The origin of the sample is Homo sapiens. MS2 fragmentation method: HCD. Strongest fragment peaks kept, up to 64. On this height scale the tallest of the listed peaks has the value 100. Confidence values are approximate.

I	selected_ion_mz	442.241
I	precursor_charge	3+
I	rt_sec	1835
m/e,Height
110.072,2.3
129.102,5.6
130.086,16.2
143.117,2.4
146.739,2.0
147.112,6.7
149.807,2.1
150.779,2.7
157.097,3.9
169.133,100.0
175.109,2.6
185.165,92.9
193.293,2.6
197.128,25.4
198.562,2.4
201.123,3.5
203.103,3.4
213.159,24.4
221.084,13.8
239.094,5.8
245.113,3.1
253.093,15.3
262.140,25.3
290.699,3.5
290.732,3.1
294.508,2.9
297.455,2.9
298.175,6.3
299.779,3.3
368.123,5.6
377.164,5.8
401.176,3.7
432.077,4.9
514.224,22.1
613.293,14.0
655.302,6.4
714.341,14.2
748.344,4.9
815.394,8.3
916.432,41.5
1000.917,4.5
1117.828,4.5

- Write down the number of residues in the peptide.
  It contains 12 residues.

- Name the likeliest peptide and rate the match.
  IVPVTTTVHDDK
Estimated confidence: 99%

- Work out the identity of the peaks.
  Imm-H 110.072
y1-H2O 129.102
y1-NH3 130.086
y1 147.112
internal VP-CO 169.133
internal TT-CO 175.109
a2 185.165
internal VP 197.128
internal VT 201.123
internal TT 203.103
b2 213.159
y2-NH3 245.113
internal HD 253.093
y2 262.140
internal PVT 298.175
y3 377.164
y4 514.224
y5 613.293
y6 714.341
y7 815.394
y8 916.432

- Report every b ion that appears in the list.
  b2.